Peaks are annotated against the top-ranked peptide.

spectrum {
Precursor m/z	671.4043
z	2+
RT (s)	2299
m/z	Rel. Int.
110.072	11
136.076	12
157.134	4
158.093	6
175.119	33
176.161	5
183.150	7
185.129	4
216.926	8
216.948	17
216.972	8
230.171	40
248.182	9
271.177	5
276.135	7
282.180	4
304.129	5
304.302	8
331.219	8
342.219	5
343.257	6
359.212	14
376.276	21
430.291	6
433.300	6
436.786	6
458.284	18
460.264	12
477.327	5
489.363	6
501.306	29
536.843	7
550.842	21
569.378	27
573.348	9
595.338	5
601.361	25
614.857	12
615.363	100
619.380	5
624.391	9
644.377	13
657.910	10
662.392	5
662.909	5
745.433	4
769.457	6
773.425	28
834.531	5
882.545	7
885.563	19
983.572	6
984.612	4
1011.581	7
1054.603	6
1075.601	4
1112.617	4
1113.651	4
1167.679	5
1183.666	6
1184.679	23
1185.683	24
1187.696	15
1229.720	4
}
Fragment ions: 175.119 (y1); 569.378 (y5); 769.457 (y7); 882.545 (y8); 1011.581 (y9); 331.219 (b1); 460.264 (b2); 573.348 (b3); 644.377 (b4); 773.425 (b5); 983.572 (b7); 1054.603 (b8); 1167.679 (b9); 158.093 (y1-17); 271.177 (y2-17); 342.219 (y3-17); 745.433 (a5); 662.392 (prec-18(2+)); 282.180 (internal PIA); 230.171 (whole tag)
What it could be:
#1 [TMT6plex]-TELAEPIAIR, 0.99
Modifications: a TMT 6/10/11-plex tag on the N-terminus
Molecular formula: C57[13C]4H105N14[15N]O18
Precursor mass error: +5.5 ppm
Share of listed intensity explained: 31%
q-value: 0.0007

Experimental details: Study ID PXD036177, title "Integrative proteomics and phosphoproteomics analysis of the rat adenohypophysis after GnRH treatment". Organism of origin: Rattus norvegicus. Digestion: trypsin. Setup: Q Exactive HF, HCD.